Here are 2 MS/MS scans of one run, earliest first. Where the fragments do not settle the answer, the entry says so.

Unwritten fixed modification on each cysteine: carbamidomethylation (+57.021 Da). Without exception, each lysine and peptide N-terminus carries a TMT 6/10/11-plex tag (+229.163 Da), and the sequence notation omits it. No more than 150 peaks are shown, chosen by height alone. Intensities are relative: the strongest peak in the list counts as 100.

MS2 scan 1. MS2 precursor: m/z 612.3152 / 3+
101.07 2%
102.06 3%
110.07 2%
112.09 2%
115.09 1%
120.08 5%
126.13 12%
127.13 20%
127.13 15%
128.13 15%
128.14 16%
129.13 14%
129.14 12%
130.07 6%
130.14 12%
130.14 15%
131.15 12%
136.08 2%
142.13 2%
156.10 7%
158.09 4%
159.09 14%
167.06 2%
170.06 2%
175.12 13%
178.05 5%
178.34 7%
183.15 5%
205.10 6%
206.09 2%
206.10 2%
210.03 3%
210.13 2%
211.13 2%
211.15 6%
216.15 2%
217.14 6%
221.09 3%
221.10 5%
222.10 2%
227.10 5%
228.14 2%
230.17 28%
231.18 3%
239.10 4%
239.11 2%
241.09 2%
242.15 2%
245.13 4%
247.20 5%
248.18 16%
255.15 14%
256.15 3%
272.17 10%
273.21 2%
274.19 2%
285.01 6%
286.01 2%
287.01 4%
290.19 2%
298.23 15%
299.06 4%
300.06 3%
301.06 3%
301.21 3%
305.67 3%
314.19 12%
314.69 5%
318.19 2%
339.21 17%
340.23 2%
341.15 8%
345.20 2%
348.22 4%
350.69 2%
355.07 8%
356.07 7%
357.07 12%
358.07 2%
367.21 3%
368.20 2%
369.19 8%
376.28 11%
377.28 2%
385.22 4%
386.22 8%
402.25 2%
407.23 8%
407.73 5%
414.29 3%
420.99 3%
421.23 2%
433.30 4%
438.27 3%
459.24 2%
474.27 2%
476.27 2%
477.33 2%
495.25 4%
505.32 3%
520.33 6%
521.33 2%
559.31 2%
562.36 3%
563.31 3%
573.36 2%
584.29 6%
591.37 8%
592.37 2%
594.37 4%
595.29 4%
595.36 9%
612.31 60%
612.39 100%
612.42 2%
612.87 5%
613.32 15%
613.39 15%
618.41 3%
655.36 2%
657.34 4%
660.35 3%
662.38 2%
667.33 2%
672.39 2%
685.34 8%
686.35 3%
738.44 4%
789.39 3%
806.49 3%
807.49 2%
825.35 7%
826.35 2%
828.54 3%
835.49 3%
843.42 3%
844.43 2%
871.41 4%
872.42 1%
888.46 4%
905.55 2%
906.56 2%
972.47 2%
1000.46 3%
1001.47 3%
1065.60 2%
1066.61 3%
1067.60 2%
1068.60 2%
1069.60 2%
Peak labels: y1 +K at 376.28, y2 +G at 433.30, y3 +S at 520.33, y4 +A at 591.37, y5 +F at 738.44, y6 +P at 835.49, b1 +A at 301.21, b4 +AD(-h2o)D at 584.29, b5 +T at 685.34, b6 +W at 871.41, b7 +E at 1000.46, y4-H2O at 573.36, b5-H2O at 667.33, a1 at 273.21, a5 at 657.34, a6 at 843.42, a7 at 972.47, Imm-E at 102.06, Imm-F at 120.08, Imm-W at 159.09, tag ion at 230.17, tag reporter at 126.13, tag reporter at 127.13, tag reporter at 127.13, tag reporter at 128.13, tag reporter at 128.14, tag reporter at 129.13, tag reporter at 129.14, tag reporter at 130.14, tag reporter at 130.14, tag reporter at 131.15, tag ion iso1 at 231.18, y1 iso1 at 377.28, y3 iso1 at 521.33, y4 iso1 at 592.37, b5 iso1 at 686.35, a6 iso1 at 844.43, b6 iso1 at 872.42, b7 iso1 at 1001.47
Likeliest peptide: AAD(-h2o)DTWEPFASGK
Match confidence: 0.45
Other possibilities: AADD(-h2o)TWEPFASGK [0.45]
Source protein: Transthyretin (TTR, P02766)

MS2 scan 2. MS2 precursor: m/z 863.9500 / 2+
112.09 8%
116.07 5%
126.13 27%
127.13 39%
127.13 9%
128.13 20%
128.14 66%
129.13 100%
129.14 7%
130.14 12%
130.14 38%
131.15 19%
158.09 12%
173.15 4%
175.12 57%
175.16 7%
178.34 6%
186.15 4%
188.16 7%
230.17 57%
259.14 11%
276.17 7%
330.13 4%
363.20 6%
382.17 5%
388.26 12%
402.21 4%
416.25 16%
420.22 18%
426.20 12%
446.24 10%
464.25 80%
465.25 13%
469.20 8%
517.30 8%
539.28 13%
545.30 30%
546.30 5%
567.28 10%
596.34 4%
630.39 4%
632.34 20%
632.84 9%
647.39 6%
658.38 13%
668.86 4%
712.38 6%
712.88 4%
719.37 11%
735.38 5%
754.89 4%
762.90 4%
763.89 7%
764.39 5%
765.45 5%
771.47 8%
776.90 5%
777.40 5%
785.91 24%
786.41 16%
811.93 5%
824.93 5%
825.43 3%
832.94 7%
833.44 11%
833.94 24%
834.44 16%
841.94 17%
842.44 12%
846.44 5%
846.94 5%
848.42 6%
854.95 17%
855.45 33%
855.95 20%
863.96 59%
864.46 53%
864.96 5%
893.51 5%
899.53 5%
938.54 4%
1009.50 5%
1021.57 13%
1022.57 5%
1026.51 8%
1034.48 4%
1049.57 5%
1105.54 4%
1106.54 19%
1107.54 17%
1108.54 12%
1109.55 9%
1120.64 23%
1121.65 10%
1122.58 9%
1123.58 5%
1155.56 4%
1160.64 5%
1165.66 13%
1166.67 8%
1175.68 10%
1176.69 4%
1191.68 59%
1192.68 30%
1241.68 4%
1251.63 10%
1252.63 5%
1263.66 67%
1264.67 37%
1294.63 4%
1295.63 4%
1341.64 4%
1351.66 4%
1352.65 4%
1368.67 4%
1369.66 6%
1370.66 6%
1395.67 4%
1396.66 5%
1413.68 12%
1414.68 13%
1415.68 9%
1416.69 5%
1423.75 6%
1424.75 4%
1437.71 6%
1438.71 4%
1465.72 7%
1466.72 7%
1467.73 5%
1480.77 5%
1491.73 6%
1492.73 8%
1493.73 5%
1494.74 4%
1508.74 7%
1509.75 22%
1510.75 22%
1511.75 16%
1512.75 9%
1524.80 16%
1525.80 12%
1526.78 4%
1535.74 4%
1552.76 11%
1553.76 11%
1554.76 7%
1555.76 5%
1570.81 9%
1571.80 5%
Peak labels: -
Likeliest peptide: not identified

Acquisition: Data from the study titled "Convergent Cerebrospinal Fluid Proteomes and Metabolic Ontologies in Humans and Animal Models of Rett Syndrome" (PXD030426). The study's record names Homo sapiens and Rattus norvegicus. Proteolysis was carried out with trypsin. Instrument: Orbitrap Fusion Lumos, HCD.